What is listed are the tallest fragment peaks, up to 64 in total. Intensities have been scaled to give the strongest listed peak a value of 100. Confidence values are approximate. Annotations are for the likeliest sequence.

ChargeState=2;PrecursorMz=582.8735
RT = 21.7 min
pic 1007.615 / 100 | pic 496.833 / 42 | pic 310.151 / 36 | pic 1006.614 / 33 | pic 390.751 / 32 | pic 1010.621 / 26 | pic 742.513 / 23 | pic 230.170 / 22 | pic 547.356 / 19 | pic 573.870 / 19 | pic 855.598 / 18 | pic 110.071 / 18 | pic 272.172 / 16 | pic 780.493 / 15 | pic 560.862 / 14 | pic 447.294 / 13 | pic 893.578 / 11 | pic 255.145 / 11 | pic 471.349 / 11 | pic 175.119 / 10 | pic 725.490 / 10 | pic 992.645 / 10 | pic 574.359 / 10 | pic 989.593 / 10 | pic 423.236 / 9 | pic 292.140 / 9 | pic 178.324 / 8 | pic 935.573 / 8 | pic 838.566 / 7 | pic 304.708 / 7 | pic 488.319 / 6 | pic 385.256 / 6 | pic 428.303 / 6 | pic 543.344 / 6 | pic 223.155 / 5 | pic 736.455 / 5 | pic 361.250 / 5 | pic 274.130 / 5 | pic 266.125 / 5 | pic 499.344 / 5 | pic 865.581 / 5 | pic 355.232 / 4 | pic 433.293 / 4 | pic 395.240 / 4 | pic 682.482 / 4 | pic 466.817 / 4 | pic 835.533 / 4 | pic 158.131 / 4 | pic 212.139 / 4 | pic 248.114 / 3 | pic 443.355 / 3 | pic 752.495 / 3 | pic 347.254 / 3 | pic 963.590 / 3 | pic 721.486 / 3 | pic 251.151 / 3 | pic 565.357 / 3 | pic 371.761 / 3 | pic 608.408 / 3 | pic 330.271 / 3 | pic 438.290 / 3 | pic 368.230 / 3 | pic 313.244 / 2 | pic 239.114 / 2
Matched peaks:
175.12,y1+ +R
272.17,y2+ +P
385.26,y3+ +L
742.51,y4+ +K[TMT6plex]
371.76,y4++
855.60,y5+ +I
428.30,y5++
496.83,y6++ +H
547.36,y7++ +T
310.15,b3+ +ATH
423.24,b4+ +I
780.49,b5+ +K[TMT6plex]
390.75,b5++
893.58,b6+ +L
447.29,b6++
255.15,y2-NH3+
368.23,y3-NH3+
725.49,y4-NH3+
838.57,y5-NH3+
488.32,y6-NH3++
292.14,b3-H2O+
438.29,b6-H2O++
395.24,a4+
752.50,a5+
865.58,a6+
573.87,p-H2O++
574.36,p-NH3++
223.16,internal HI-CO
239.11,internal TH
251.15,internal HI
443.36,internal IK[TMT6plex]-CO
471.35,internal IK[TMT6plex]
608.41,internal HIK[TMT6plex]
110.07,imm H
230.17,tag ion
Potential peptides:
- ATHIK[TMT6plex]LPR (near certain)
PTMs: a TMT 6/10/11-plex tag on K5
Molecular formula: C50[13C]4H94N15[15N]O12
Calculated mass: 1163.7342 Da
Bonds covered: 7 of 7
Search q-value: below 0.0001
Source protein: C-1-tetrahydrofolate synthase, cytoplasmic (MTHFD1, P11586)
Neutral mass: 1163.732 Da

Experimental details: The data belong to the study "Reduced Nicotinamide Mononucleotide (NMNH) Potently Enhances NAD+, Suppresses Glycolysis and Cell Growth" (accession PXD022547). Sample from Homo sapiens. The sample: material: cultured cells. The proteins had been digested by trypsin. Acquired on Orbitrap Fusion Lumos with HCD.